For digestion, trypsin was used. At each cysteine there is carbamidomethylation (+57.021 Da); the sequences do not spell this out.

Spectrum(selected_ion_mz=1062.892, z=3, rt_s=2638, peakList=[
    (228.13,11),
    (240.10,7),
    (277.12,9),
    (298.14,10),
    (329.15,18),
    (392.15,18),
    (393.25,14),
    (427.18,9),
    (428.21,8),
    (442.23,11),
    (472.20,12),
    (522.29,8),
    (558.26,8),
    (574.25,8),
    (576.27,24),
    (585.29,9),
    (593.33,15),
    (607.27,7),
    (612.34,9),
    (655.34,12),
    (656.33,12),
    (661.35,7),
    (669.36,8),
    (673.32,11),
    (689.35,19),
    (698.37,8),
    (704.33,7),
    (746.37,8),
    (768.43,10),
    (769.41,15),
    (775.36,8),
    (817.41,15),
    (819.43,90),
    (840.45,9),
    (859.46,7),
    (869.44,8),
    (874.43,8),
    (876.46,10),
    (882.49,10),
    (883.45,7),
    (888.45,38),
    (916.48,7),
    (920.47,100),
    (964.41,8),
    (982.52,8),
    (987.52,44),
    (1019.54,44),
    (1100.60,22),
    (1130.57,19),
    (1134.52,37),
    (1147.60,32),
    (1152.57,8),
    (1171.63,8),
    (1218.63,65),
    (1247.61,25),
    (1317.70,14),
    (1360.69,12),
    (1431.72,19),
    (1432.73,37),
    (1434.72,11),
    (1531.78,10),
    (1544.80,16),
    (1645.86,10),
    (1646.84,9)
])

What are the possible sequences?
#1 ALFEDIQAVIAEQLNVDVAQVTPEAEFVK (0.98)

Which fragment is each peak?
228.13 internal-LN | 277.12 internal-FE | 298.14 internal-PEA | 329.15 internal-AEQ | 392.15 internal-FED | 393.25 y3 | 427.18 internal-PEAE | 428.21 internal-DIQA | 442.23 internal-IAEQ | 522.29 y4 | 558.26 b5-H2O | 574.25 internal-PEAEF | 576.27 b5 | 593.33 y5 | 661.35 a6 | 673.32 internal-PEAEFV | 689.35 b6 | 817.41 b7 | 819.43 y7 | 888.45 b8 | 920.47 y8 | 987.52 b9 | 1019.54 y9 | 1100.60 b10 | 1130.57 y10-NH3 | 1147.60 y10 | 1171.63 b11 | 1218.63 y11 | 1317.70 y12 | 1432.73 y13 | 1645.86 y15